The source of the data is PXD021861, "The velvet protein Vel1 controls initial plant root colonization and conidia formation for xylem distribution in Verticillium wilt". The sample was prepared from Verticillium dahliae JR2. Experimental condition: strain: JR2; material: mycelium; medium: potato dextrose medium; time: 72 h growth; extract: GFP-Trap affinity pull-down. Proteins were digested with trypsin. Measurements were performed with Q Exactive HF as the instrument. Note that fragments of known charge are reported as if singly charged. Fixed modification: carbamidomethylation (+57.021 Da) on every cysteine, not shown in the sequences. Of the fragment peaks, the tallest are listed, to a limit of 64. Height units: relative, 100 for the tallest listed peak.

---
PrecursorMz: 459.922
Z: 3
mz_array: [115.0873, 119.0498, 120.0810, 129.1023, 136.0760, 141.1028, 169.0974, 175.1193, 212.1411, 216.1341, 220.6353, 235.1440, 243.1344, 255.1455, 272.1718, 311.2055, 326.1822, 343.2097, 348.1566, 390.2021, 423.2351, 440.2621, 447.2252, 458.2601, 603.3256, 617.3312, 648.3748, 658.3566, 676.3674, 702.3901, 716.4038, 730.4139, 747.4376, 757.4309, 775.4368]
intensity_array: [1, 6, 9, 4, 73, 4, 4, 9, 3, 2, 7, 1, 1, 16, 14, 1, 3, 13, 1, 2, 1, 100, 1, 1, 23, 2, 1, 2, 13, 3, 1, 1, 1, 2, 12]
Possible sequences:
- SKLEFAVYPAPR (confidence 99%)
Modifications: none; Calculated monoisotopic mass: 1376.7452 Da; Cleavages seen: 8 of 11; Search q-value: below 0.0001; Source protein: Tubulin alpha chain (BJF96_g7765, A0A2J8CQZ0); Location: 166-177; Species: Verticillium dahliae; Order taken from the database: S1-K2, L3-E4, F5-A6
Peak assignments: 175.1193 -> y1; 272.1718 -> y2; 343.2097 -> y3; 440.2621 -> y4; 220.6353 -> y4++; 603.3256 -> y5; 702.3901 -> y6; 216.1341 -> b2; 458.2601 -> b4; 676.3674 -> b6; 775.4368 -> b7; 255.1455 -> y2-NH3; 326.1822 -> y3-NH3; 423.2351 -> y4-NH3; 311.2055 -> b3-H2O; 658.3566 -> b6-H2O; 757.4309 -> b7-H2O; 648.3748 -> a6; 747.4376 -> a7; 141.1028 -> PA-CO internal; 169.0974 -> PA internal; 243.1344 -> LE internal; 348.1566 -> EFA internal; 390.2021 -> LEF internal; 447.2252 -> EFAV internal; 120.0810 -> F immonium; 136.0760 -> Y immonium